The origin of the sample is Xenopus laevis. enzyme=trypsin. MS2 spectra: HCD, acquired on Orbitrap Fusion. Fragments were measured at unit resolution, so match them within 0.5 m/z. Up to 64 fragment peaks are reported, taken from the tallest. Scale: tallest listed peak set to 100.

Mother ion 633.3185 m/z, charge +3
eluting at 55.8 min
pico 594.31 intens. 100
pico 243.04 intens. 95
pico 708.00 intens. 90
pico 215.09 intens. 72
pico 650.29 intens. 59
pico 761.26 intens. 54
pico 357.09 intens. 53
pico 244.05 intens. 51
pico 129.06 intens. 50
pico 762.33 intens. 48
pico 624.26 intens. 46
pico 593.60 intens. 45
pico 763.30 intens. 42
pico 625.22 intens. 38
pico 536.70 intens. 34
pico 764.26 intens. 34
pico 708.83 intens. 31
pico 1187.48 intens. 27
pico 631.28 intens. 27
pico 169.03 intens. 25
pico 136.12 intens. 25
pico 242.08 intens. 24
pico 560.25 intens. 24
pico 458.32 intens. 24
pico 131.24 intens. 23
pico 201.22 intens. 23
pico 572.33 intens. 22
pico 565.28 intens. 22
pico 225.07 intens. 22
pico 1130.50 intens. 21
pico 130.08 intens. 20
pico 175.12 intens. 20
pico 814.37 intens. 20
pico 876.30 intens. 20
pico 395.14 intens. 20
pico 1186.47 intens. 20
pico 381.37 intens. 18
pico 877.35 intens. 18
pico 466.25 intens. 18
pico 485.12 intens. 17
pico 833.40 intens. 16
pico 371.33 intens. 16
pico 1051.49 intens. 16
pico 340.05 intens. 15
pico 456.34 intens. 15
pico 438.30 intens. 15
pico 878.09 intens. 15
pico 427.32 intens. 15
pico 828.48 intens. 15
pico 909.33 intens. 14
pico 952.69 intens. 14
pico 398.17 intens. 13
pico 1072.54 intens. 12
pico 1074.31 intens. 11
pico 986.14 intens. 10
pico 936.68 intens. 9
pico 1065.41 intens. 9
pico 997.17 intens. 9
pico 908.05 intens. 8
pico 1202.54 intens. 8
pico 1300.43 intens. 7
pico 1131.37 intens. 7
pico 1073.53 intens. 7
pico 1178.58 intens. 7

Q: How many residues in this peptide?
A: It contains 18 residues.

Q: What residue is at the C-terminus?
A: Arginine, R.

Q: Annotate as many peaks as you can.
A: 175.12 = y1 +R, 395.14 = y3 +YG, 466.25 = y4 +A, 624.26 = y6 +GT, 761.26 = y7 +H, 381.37 = y7²⁺, 876.30 = y8 +D, 1072.54 = y10 +PV, 536.70 = y10²⁺, 565.28 = y11²⁺ +G, 1186.47 = y12 +G, 593.60 = y12²⁺, 650.29 = y13²⁺ +I, 708.00 = y14²⁺ +D, 828.48 = y16²⁺ +LQ, 243.04 = b2 +LE, 225.07 = b2-H2O, 560.25 = b11-H2O²⁺, 215.09 = a2, 136.12 = Y immonium, 1073.53 = y10 M+1

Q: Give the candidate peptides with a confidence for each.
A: LELQDIGGPVDHGTAYGR 0.98

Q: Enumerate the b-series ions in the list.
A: b2.